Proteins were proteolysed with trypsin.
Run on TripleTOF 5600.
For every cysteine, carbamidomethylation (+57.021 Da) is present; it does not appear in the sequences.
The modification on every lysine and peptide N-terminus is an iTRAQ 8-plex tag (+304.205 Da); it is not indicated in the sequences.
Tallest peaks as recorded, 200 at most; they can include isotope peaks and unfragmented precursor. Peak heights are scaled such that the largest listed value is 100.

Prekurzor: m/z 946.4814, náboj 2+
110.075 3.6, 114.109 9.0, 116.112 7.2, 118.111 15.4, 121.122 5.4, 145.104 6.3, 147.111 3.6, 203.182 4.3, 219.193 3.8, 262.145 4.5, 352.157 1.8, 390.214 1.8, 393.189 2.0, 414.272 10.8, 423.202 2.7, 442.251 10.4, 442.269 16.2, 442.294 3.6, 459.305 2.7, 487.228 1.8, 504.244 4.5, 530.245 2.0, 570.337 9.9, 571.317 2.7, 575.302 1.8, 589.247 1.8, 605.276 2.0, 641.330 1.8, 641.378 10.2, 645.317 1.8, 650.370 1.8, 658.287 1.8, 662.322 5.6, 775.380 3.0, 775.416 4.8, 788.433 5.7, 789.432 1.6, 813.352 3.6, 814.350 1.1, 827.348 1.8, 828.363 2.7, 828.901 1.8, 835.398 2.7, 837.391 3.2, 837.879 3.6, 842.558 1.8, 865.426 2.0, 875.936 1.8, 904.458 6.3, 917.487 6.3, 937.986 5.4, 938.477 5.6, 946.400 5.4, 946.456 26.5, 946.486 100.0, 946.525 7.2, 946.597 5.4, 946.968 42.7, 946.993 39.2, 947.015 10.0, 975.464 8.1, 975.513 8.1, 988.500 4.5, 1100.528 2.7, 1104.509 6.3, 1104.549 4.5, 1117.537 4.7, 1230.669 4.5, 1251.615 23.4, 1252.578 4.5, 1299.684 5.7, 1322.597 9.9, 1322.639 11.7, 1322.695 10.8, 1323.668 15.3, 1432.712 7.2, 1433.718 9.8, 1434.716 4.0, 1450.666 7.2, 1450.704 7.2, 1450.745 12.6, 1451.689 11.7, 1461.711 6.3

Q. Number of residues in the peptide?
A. Length: 14 residues.

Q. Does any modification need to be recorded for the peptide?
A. Nope.

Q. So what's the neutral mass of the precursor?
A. By the relation M = (m/z − 1.00728) × 2, M is 1890.948 Da.

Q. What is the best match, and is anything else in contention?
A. HQAFEAELSANQSR
Reliability: 99%
Also possible: none in contention

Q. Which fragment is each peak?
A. 114.109 [reporter], 116.112 [reporter], 118.111 [reporter], 121.122 [reporter], 390.214 [y3], 414.272 [a1], 442.269 [b1], 487.228 [y4-NH3], 504.244 [y4], 570.337 [b2], 575.302 [y5], 641.378 [b3], 662.322 [y6], 775.416 [y7], 788.433 [b4], 789.432 [b4 isotope], 904.458 [y8], 917.487 [b5], 937.986 [prec-NH3(2+)], 946.486 [prec(2+)], 988.500 [b6], 1100.528 [b7-NH3], 1104.509 [y10], 1117.537 [b7], 1230.669 [b8], 1251.615 [y11], 1299.684 [b9-H2O], 1322.639 [y12], 1432.712 [y13-H2O], 1433.718 [y13-H2O isotope], 1434.716 [y13-H2O 2nd isotope], 1450.704 [y13]

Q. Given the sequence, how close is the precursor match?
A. Against the calculated m/z of 946.4818, the error is -0.4 ppm.

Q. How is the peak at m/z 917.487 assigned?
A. You are looking at b5 at m/z 917.487, which corresponds to the first 5 residues (HQAFE), charge 1+.

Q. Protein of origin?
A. Spectrin alpha, non-erythrocytic 1 (SPTAN1, A0ABI8AFI9), residues 614 to 627.